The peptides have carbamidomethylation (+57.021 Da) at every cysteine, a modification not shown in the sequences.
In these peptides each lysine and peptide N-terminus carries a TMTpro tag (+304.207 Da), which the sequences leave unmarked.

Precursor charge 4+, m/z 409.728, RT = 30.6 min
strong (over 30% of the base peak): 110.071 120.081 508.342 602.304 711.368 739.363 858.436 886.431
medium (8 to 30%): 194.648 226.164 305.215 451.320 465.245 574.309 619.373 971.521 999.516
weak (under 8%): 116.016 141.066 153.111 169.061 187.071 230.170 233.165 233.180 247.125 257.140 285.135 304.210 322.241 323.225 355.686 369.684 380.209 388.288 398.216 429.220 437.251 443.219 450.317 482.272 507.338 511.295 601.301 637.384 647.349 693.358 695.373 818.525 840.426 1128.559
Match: CHHFLEGK
How sure: 99%
Mods: only the fixed ones
Formula: C61[13C]14H116N16[15N]4O18S
Protein match: Protein disulfide-isomerase (P4hb, P04785)
Measured neutral mass: 1634.883 Da
Specificity: one end was not made by the enzyme
Stretches of unproven order: none
Ion assignments: {"110.071": "H immonium", "120.081": "F immonium", "169.061": "internal-EG-H2O", "187.071": "internal-EG", "226.164": "y(1)^2", "247.125": "b(3)^3", "257.140": "internal-HF-CO", "285.135": "internal-HF", "305.215": "tag ion", "398.216": "internal-HFL", "437.251": "a(1)", "451.320": "y(1)", "465.245": "b(1)", "508.342": "y(2)", "574.309": "a(2)", "602.304": "b(2)", "619.373": "y(3)-H2O", "637.384": "y(3)", "711.368": "a(3)", "739.363": "b(3)", "858.436": "a(4)", "886.431": "b(4)", "971.521": "a(5)", "999.516": "b(5)", "1128.559": "b(6)"}

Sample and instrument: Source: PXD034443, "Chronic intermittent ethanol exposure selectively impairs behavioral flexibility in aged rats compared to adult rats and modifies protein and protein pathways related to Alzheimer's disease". organism=Rattus norvegicus. Sample conditions: material: hippocampus; time: aged (70 weeks old at start); tmt mix: ethanol gavage and water gavage rats; fraction: 6. Digestion of the proteins employed trypsin. Analysis was carried out on Q Exactive HF.